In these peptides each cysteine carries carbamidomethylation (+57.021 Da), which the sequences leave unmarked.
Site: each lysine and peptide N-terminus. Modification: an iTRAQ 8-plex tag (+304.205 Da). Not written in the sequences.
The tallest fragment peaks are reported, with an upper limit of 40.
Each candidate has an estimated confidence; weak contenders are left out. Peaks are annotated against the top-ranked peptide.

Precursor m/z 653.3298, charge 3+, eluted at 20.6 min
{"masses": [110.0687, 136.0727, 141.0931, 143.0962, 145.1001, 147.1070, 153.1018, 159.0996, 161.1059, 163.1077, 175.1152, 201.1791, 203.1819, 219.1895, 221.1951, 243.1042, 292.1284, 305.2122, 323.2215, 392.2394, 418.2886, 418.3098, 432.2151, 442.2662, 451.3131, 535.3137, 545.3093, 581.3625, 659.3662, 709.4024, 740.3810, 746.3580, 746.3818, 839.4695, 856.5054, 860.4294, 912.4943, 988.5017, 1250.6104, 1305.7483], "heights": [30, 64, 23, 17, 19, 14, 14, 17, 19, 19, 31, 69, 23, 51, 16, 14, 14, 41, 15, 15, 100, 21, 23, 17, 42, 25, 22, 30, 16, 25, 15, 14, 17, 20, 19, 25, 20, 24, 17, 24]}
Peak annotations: {"y3 +QER": 432.2151, "y4 +I": 545.3093, "y6 +SN": 746.3818, "y7 +N": 860.4294, "b1 +I": 418.2886, "b2 +Y": 581.3625, "b4-NH3": 839.4695, "intact tag": 305.2122}
Potential peptides:
#1 IYQFNGANSNIQER, probable, 90%
PTMs: only the fixed ones | Elemental formula: C78[13C]7H132N25[15N]O27 | Precursor mass error: -14.5 ppm | Explained intensity: 27% | Order not shown by the fragments: Q3-A7, S9-N10, Q12-R14

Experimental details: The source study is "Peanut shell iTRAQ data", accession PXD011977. Origin (species): Arachis hypogaea. The sample: run type: fraction series; material: shell; extract: high-pH reversed-phase peptide fraction; itraq channels: mixed treatment conditions. The proteins had been digested by trypsin. MS instrument: TripleTOF 5600.